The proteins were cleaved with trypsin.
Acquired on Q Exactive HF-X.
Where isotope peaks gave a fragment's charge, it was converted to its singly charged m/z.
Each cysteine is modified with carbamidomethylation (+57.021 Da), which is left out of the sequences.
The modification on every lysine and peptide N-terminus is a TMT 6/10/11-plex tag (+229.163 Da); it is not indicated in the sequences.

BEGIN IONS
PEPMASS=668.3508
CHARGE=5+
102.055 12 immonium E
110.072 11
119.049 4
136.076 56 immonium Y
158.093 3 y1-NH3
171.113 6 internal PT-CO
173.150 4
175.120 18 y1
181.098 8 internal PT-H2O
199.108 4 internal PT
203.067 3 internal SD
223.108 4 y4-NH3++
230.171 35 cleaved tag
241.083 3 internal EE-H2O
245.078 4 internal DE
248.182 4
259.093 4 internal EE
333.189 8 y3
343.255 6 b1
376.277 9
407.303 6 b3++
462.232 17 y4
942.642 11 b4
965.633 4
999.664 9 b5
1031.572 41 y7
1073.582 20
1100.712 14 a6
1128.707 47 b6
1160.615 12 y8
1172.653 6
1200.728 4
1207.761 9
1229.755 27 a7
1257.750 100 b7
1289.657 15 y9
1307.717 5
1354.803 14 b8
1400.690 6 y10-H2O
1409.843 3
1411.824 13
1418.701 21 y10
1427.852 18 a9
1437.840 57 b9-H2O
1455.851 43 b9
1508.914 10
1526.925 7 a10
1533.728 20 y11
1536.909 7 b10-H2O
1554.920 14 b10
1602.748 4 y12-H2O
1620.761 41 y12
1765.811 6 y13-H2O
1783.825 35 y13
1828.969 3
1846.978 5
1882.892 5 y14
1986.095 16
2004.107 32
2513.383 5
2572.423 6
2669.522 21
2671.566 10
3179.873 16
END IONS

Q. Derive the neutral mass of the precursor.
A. 3336.718 Da, from (m/z − 1.00728) × 5.

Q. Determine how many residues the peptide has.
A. It contains 23 residues.

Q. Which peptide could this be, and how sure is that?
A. LLKEGEEPTVYSDEEEPKDESAR
Match probability: 0.99